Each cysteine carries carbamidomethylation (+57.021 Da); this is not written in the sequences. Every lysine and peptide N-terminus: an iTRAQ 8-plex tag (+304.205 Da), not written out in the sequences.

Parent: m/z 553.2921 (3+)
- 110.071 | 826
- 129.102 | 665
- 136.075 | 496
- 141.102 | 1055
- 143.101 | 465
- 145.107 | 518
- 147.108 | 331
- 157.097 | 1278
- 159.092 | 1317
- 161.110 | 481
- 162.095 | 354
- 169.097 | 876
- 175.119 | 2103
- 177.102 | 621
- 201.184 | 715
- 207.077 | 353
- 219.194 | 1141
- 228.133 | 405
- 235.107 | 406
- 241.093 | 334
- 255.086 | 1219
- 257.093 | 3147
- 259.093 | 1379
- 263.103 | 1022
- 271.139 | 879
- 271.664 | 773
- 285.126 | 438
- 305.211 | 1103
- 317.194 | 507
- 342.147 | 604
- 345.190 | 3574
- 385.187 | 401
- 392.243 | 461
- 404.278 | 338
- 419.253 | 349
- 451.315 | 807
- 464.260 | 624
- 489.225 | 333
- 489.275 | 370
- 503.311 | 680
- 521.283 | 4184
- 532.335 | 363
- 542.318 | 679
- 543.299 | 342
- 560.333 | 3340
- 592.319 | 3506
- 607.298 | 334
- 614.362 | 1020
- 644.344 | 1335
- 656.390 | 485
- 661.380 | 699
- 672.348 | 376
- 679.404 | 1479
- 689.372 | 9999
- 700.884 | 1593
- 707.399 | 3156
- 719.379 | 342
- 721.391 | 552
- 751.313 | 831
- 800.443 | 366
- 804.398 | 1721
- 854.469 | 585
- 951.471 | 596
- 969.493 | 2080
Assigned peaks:
141.102	internal-PA-CO
169.097	internal-PA
175.119	y1
235.107	internal-FD-CO
263.103	internal-FD
305.211	tag ion
317.194	y3
345.190	y7^2
464.260	y4
503.311	b2
521.283	y5
532.335	a3
542.318	b3-H2O
560.333	b3
592.319	y6
672.348	y7-NH3
679.404	a4
689.372	y7
707.399	b4
804.398	y8
854.469	b5
951.471	y9
969.493	b6
Sequence: PTGFFDPAGFAAR
Chance of being right: 0.99
Modifications: only the fixed ones | Mass error: -1.3 ppm | Bonds covered: 10 of 12 | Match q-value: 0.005 | Species: Phaeodactylum tricornutum | Measured neutral mass: 1656.854 Da | Cleavage: one end was not made by the enzyme

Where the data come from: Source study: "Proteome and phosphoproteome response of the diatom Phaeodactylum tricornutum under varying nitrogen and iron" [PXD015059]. Sample species: Phaeodactylum tricornutum. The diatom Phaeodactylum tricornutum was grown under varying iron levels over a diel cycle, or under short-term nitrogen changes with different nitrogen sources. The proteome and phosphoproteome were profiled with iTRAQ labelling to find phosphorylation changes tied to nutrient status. Experimental condition: material: cells. Digestion: trypsin. What were the spectra measured on? LTQ Orbitrap Velos.